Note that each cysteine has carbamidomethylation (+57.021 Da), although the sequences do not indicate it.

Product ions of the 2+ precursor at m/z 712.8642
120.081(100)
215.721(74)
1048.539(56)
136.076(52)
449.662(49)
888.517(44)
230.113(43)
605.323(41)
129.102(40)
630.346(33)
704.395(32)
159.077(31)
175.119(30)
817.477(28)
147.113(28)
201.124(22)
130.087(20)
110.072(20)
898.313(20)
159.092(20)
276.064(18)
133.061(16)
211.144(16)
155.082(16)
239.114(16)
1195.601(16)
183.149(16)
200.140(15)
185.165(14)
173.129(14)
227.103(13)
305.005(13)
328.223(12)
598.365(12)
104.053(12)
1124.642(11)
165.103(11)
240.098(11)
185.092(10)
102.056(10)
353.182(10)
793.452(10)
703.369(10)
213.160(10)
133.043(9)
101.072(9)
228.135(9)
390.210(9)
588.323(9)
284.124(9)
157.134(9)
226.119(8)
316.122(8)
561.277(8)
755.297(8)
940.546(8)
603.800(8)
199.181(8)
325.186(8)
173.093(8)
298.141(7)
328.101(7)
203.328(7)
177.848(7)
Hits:
1) TGAFCALVTSLER (confident, 99%)
Modified residues: only the fixed ones
Precursor error: +0.6 ppm
Backbone bonds with an ion: 8 of 12
Order taken from the database: T1-G2, T9-E12
Identified fragments: y1 (175.119), y5 (605.323), y6 (704.395), y7 (817.477), y8 (888.517), y9 (1048.539), y10 (1195.601), b2 (159.077), b3 (230.113), imm. E (102.056), imm. F (120.081), imm. C(cam) (133.043)

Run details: Proteolysis: trypsin. Spectra from Q Exactive HF-X, fragmentation method HCD.